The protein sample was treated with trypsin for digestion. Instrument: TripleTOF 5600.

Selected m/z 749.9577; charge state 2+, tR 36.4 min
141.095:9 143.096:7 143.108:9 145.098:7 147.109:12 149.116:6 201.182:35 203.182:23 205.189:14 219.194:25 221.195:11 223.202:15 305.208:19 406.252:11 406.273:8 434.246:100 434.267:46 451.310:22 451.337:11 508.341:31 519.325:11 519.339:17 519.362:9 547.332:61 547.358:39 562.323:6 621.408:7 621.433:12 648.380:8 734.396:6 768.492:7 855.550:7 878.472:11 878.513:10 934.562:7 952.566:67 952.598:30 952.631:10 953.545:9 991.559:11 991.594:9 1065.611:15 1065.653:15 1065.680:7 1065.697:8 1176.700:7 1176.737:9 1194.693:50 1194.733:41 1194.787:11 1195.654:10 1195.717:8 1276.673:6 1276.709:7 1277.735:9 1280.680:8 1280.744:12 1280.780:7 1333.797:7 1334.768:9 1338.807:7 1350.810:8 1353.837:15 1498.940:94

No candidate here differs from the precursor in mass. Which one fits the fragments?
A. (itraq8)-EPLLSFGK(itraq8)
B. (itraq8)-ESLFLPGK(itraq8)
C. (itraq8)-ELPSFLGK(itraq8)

Choice C, (itraq8)-ELPSFLGK(itraq8).

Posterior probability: 0.99
Fragment annotation:
451.310 → y1
508.341 → y2
519.339 → a2
547.332 → b2
621.433 → y3
768.492 → y4
934.562 → y6-H2O
952.566 → y6
991.594 → b6
1065.653 → y7